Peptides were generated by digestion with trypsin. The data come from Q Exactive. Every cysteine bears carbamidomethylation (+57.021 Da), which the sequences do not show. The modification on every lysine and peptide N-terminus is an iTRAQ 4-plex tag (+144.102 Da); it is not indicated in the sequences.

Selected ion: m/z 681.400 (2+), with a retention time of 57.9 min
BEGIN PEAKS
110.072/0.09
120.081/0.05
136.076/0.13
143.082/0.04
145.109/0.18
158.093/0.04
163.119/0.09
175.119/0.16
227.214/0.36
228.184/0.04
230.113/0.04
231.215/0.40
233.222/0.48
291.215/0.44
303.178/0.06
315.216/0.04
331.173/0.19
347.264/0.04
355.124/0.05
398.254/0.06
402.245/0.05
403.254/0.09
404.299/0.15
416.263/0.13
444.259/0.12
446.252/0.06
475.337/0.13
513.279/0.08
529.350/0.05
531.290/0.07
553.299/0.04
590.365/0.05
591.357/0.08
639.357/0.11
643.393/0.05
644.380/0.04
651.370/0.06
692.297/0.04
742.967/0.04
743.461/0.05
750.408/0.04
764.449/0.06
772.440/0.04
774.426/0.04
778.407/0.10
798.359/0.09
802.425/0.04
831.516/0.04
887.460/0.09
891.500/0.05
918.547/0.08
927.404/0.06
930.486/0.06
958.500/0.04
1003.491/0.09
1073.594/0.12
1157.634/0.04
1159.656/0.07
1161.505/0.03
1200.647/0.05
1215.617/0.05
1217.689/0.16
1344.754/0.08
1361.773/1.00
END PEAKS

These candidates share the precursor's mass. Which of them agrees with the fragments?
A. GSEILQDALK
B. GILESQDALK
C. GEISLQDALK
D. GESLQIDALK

Select C (GEISLQDALK). Series b and y, matched ions: 11 for A, 9 for B, 14 for C and 11 for D.

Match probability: 99%
Fragment assignments: 145.11 is tag ion, 291.22 is y1, 303.18 is a2, 331.17 is b2, 404.30 is y2, 416.26 is y6++, 444.26 is b3, 475.34 is y3, 513.28 is b4-H2O, 531.29 is b4, 590.37 is y4, 644.38 is b5, 772.44 is b6, 831.52 is y6, 887.46 is b7, 918.55 is y7, 958.50 is b8